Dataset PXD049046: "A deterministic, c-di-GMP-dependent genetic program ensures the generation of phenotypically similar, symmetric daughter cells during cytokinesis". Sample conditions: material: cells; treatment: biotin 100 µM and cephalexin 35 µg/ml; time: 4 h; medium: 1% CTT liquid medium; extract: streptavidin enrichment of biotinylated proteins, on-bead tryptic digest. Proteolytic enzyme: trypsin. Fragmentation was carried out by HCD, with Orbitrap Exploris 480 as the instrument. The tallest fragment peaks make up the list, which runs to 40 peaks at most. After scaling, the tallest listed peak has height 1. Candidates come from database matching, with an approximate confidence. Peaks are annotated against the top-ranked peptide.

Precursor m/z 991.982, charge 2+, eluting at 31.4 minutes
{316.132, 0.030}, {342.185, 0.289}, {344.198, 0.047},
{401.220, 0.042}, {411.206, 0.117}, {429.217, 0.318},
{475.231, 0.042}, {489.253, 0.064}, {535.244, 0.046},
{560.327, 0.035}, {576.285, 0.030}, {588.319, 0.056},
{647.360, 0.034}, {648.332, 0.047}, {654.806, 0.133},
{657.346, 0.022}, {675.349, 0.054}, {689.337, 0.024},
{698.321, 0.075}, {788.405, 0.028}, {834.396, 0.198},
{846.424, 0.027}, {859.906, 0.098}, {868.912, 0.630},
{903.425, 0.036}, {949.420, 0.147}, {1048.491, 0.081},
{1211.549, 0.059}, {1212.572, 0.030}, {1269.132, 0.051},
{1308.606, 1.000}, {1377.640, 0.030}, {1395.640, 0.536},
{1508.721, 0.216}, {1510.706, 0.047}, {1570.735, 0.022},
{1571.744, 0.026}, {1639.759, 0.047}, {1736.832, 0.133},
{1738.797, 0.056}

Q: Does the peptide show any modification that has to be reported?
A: Modifications to report: none.

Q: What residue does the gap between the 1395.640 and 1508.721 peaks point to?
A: Delta = 113.081; match: leucine or isoleucine (L/I) (residue mass 113.084).

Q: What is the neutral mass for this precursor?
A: 1981.949 Da, obtained as 2 × (m/z − 1.00728).

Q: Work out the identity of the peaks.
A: y12 = 1308.606; y16++ = 868.912; y13 = 1395.640; int(PMLS) = 429.217; int(PML) = 342.185; y14 = 1508.721; y8 = 834.396; y9 = 949.420; y12++ = 654.806; y16 = 1736.832; y16-H2O++ = 859.906; y10 = 1048.491; y13++ = 698.321; y11 = 1211.549; b5 = 588.319; b6 = 675.349; y15 = 1639.759; b3 = 344.198; y6 = 648.332; y5 = 535.244; b4 = 475.231; a5 = 560.327; a6 = 647.360; y13-H2O = 1377.640; int(PMLSPY) = 689.337; b6-H2O = 657.346

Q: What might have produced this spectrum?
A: FVPMLSPYVDGELSSGER 99%

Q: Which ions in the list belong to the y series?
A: y5, y6, y8, y9, y10, y11, y12, y13, y14, y15 and y16.

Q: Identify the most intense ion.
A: The ion y12 gives the peak at m/z 1308.606; it corresponds to the last 12 residues (PYVDGELSSGER), charge 1+.

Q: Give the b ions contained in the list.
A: b3, b4, b5 and b6.

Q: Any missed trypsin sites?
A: Zero.